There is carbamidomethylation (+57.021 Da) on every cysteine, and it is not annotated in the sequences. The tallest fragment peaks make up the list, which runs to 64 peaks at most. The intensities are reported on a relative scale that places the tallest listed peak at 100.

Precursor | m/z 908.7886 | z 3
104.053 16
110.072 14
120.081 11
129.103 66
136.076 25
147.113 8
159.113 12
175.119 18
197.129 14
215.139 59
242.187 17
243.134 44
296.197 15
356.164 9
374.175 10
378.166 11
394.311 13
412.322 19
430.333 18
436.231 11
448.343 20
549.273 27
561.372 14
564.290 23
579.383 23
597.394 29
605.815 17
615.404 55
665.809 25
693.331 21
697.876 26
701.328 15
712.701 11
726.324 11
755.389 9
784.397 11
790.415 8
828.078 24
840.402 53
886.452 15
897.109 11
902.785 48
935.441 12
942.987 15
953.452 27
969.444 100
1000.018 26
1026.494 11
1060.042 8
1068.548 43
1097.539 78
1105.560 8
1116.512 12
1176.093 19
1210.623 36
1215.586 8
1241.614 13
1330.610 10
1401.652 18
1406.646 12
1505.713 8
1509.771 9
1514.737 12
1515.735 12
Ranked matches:
- EIMSQHNIYVDALLKEFEQFNR (prob. 99%)
PTMs: none
Explained intensity: 73%
Cleavages seen: 17 of 21
Residues the ladder does not order: E1-I2, S4-Q5, N7-I8, F20-N21
Fragment ions:
y(7): 969.444
y(8): 1097.539
a(2): 215.139
y(6): 840.402
prec-H2O+++: 902.785
b(2): 243.134
y(17)++: 1068.548
y(9): 1210.623
b(8): 953.452
y(8)++: 549.273
y(11)++: 697.876
y(16)++: 1000.018
imm Y: 136.076
b(11)++: 665.809
y(20)+++: 828.078
y(4): 564.290
y(5): 693.331
y(19)++: 1176.093
b(12): 1401.652
y(1): 175.119
y(9)++: 605.815
internal-LK: 242.187
imm M: 104.053
b(16)++: 942.987
b(12)++: 701.328
y(14)++: 886.452
imm H: 110.072
y(20)++: 1241.614
b(8)-H2O: 935.441
b(9): 1116.512
b(13) isotope: 1515.735
b(13): 1514.737
imm F: 120.081
internal-YVD: 378.166
y(3): 436.231
b(6): 726.324
y(19)+++: 784.397
b(3): 374.175
b(11): 1330.610
y(12): 1509.771
b(3)-H2O: 356.164
y(12)++: 755.389
b(10): 1215.586
y(17)-NH3++: 1060.042

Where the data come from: The biological source of the sample is Homo sapiens. Conditions of this sample: material: bladder tissue; method: LC-MS/MS, Q Exactive HF. Digested with trypsin. Tandem mass spectra were obtained by HCD.